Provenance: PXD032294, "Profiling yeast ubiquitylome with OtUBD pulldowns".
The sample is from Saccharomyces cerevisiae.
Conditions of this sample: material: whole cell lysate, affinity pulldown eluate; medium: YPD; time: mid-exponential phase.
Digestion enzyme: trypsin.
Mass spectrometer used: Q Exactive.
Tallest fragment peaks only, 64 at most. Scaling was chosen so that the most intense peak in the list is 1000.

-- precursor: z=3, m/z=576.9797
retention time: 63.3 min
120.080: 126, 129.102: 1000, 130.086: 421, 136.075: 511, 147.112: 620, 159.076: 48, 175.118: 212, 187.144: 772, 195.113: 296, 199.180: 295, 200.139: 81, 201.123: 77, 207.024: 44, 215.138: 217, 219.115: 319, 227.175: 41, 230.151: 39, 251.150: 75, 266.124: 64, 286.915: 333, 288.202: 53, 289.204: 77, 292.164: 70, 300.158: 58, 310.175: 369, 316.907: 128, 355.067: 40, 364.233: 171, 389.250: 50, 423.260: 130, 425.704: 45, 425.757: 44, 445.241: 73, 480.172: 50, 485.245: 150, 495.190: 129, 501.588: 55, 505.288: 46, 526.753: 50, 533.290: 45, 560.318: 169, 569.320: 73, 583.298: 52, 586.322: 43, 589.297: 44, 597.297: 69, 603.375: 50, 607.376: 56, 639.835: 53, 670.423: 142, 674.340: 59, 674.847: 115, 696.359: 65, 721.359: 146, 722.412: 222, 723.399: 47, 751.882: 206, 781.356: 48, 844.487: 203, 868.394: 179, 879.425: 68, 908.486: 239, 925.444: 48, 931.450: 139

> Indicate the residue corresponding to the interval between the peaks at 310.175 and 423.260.
The match is leucine or isoleucine (L/I): gap 113.085, residue mass 113.084.

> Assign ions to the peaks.
y1 at 147.112; y2 at 310.175; y3 at 423.260; y5 at 607.376; y6 at 722.412; y7^2+ at 425.757; y13^2+ at 751.882; y13^3+ at 501.588; b2 at 227.175; b3 at 364.233; b6 at 721.359; b8 at 879.425; b11^2+ at 597.297; y1-18 at 129.102; y1-17 at 130.086; y2-18 at 292.164; y12-18^2+ at 674.340; a2 at 199.180; internal HQND at 495.190; immonium Y at 136.075

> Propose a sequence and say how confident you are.
#1 LLHQNDGTKDAILYK: 99%